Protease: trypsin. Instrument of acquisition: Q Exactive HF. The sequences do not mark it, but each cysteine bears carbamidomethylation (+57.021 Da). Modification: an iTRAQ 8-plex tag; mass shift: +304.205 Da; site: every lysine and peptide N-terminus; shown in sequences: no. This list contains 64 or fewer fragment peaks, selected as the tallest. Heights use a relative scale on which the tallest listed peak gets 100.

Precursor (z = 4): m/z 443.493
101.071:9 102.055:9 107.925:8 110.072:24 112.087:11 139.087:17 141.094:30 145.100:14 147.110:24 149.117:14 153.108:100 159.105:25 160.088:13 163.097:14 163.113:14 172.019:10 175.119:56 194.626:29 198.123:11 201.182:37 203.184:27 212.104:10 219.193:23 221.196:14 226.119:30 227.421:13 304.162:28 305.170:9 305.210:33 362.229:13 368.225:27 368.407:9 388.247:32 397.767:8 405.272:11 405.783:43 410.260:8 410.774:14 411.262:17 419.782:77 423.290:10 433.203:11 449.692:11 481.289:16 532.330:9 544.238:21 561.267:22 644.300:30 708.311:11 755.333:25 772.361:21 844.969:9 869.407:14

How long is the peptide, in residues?
A total of 9 residues.

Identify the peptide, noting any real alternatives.
TKPQM[+15.9949]QEER
Match probability: 0.99
Other candidates: nothing close

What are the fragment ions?
immonium Q 101.07; immonium E 102.06; immonium R-NH3 112.09; y1 175.12; y2 304.16; b2-H2O²⁺ 410.77; b2²⁺ 419.78; y3 433.20; b4²⁺ 532.33; y4-NH3 544.24; y4 561.27; y5-CH4SO 644.30; y5 708.31; y6-CH4SO 772.36; y7-CH4SO 869.41